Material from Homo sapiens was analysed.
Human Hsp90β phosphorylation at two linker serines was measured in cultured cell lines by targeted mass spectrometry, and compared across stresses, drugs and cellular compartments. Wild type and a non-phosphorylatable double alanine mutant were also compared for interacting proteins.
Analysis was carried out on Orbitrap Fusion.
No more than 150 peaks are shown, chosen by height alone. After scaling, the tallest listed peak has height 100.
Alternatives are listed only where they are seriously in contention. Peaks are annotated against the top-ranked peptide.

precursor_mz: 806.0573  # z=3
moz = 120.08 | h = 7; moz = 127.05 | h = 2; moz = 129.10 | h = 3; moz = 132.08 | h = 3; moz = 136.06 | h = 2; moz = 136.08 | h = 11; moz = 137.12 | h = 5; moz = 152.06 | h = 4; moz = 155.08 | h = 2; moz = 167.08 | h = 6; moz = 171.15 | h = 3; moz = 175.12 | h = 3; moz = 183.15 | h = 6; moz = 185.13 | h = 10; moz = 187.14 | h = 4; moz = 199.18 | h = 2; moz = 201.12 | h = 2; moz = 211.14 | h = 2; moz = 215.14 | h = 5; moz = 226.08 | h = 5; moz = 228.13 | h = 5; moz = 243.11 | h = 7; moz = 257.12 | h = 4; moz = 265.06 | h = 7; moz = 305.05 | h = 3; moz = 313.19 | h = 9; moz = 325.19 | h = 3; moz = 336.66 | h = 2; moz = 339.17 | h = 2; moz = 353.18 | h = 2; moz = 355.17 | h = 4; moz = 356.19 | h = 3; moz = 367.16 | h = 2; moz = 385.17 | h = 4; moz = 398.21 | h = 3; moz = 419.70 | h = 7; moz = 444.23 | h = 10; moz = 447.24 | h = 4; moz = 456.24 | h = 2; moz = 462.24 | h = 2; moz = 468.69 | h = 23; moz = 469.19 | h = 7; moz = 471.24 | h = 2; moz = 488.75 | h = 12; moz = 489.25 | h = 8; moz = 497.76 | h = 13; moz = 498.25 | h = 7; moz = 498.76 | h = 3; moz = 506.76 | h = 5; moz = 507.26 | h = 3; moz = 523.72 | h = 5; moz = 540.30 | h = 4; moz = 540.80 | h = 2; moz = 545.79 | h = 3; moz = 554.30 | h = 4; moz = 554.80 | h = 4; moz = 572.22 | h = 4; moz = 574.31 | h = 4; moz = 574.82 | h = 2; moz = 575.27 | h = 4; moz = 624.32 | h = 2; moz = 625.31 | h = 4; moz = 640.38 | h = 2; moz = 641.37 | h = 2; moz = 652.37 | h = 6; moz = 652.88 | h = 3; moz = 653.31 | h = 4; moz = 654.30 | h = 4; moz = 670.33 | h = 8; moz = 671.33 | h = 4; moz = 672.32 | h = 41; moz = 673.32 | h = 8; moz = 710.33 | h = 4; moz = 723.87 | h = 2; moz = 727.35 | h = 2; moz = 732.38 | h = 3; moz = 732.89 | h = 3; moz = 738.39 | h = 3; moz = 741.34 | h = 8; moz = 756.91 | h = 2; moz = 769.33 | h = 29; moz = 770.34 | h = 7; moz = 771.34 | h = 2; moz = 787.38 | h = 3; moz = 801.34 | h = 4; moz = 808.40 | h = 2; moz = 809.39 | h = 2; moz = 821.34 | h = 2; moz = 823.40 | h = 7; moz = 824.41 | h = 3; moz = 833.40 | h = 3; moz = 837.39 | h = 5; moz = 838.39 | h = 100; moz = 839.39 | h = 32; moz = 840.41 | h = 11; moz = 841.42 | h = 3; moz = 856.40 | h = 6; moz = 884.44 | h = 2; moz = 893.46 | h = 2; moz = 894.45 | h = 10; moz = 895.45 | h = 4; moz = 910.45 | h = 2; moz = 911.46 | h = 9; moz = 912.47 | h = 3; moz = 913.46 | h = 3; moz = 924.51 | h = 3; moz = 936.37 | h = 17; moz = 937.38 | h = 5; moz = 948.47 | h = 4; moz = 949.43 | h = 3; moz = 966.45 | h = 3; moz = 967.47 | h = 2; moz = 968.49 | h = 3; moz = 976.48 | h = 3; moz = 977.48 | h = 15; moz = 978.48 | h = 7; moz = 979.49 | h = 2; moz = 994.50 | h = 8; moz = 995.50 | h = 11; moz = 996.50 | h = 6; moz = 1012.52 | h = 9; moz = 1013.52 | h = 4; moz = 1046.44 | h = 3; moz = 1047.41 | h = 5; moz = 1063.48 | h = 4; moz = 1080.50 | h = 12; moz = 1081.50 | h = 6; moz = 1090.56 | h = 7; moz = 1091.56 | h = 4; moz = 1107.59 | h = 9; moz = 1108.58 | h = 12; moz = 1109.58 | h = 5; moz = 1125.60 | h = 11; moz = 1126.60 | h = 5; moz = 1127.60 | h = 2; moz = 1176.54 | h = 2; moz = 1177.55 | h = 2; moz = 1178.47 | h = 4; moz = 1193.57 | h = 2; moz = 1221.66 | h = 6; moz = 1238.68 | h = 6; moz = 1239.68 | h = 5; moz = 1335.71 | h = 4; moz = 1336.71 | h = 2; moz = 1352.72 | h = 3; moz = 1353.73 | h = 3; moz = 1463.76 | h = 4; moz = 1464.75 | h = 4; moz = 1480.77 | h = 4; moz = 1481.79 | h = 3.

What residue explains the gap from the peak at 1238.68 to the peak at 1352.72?
The gap comes to 114.04. The residue that fits is asparagine (N), residue mass 114.04.

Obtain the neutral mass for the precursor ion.
A neutral mass of 2415.150 Da follows from (m/z − 1.00728) × 3.

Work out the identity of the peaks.
Y immonium 136.08, y1+ 185.13, int. TL-CO 187.14, int. TL 215.14, int. LN 228.13, int. NQ 243.11, b3+ 257.12, int. PS(ph) 265.06, y2+ 313.19, y5++ 336.66, b4-NH3+ 353.18, b7-H2O++ 355.17, int. LNQ 356.19, y7-H3PO4++ 419.70, y3+ 444.23, b9-H2O++ 447.24, b9++ 456.24, y7++ 468.69, y7++ M+1 469.19, int. IYHG 471.24, b10-H2O++ 497.76, b10-NH3++ 498.25, b10-NH3++ M+1 498.76, b10++ 506.76, b10++ M+1 507.26, y8-H2O++ 523.72, b11-H2O++ 554.30, b11-H2O++ M+1 554.80, y4+ 575.27, b6-NH3+ 653.31, b6+ 670.33, b6+ M+1 671.33, y5+ 672.32, y5+ M+1 673.32, b7-NH3+ 710.33, b7+ 727.35, b14-NH3++ 732.38, b14-NH3++ M+1 732.89, y6-H3PO4+ 741.34, b8-NH3+ 823.40, b8-NH3+ M+1 824.41, y7-H3PO4+ 838.39, y7-H3PO4+ M+1 839.39, y7-H3PO4+ M+2 840.41, y7-H3PO4+ M+3 841.42, b9-H2O+ 893.46, b9-NH3+ 894.45, b9-NH3+ M+1 895.45, b9+ 911.46, b9+ M+1 912.47, b9+ M+2 913.46, y7+ 936.37, y7+ M+1 937.38, y8-H3PO4+ 966.45, y8-H3PO4+ M+1 967.47, b10-H2O+ 994.50, b10-NH3+ 995.50, b10-NH3+ M+1 996.50, b10+ 1012.52, b10+ M+1 1013.52, y8-NH3+ 1047.41, b11-H2O+ 1107.59, b11-NH3+ 1108.58, b11-NH3+ M+1 1109.58, b11+ 1125.60, b11+ M+1 1126.60, b11+ M+2 1127.60, y9+ 1178.47, y10-H3PO4+ 1193.57, b12-NH3+ 1221.66, b12+ 1238.68, b12+ M+1 1239.68, b13-NH3+ 1335.71, b13-NH3+ M+1 1336.71, b13+ 1352.72, b13+ M+1 1353.73, b14-NH3+ 1463.76, b14-NH3+ M+1 1464.75, b14+ 1480.77, b14+ M+1 1481.79

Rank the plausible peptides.
QGAIYHGLATLLNQPS(ph)PMMQR(+10) - 99%

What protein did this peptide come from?
Afadin (AFDN, P55196), residues 1092 to 1112.

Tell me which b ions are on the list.
b3, b6, b7, b9, b10, b11, b12, b13 and b14.

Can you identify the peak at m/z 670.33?
The ion b6+ gives the peak at m/z 670.33; it corresponds to the first 6 residues (QGAIYH), charge 1+.

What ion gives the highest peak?
The peak at m/z 838.39 is y7-H3PO4+: the last 7 residues (PSPMMQR), charge 1+ after loss of phosphoric acid.